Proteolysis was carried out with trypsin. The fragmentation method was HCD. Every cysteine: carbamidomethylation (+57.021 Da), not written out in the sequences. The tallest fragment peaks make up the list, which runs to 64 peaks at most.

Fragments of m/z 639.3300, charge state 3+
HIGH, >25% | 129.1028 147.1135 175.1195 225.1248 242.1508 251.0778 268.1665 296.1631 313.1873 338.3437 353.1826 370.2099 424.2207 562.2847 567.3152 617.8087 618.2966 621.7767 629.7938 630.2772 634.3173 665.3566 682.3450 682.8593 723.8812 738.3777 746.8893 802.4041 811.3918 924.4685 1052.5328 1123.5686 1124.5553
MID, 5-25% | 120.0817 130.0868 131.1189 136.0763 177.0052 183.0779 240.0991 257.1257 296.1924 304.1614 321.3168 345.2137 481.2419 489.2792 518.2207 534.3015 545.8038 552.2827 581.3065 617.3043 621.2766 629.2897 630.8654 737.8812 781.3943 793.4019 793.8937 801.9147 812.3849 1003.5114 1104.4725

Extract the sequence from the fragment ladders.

Neutral mass 1914.968 Da (precursor m/z 639.3300, 3+).

From the C-terminus, the y series, with water plus one proton (19.018) as its origin:
y1 147.1135: +128.0957 = K
y ion 567.3152: +420.2017 = a gap that this step does not resolve
y ion 682.3450: +115.0298 = D
y ion 811.3918: +129.0468 = E
y ion 924.4685: +113.0767 = L/I
y ion 1052.5328: +128.0643 = Q
y ion 1123.5686: +71.0358 = A
Step from the last y ion to MH+: 792.41 = a gap that this step does not resolve

Starting from a proton (1.007), the b series reads from the N-terminus:
b ion 183.0779: +182.0706 = a gap that this step does not resolve
b ion 296.1631: +113.0852 = L/I
b ion 424.2207: +128.0576 = Q
b ion 552.2827: +128.0620 = Q
b ion 665.3566: +113.0739 = L/I

The complement of y 1123.5686 lies 128.06 from b 665.3566: Q

From these steps alone: {182.0706}LQQLQAQLED{420.2017}K. L is written for L/I.

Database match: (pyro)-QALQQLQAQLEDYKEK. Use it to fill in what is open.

182.0706: (pyro)-QA, 182.069 by calculation
420.2017: YKE, 420.201 by calculation
Total: 1914.969 Da calculated, 1914.968 Da from the precursor.

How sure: fairly high
Peak labels: 129.1028 [y1-H2O], 130.0868 [y1-NH3], 136.0763 [imm(Y)], 147.1135 [y1], 183.0779 [b2], 242.1508 [internal LQ], 257.1257 [internal QQ], 268.1665 [a3], 296.1631 [b3], 313.1873 [internal ALQ], 370.2099 [internal LQQ], 424.2207 [b4], 552.2827 [b5], 562.2847 [y9++], 567.3152 [y4], 617.3043 [y10-H2O++], 617.8087 [y10-NH3++], 665.3566 [b6], 682.3450 [y5], 682.8593 [y11++], 737.8812 [y12-H2O++], 738.3777 [y12-NH3++], 746.8893 [y12++], 801.9147 [y13-H2O++], 802.4041 [y13-NH3++], 811.3918 [y6], 924.4685 [y7], 1052.5328 [y8], 1123.5686 [y9]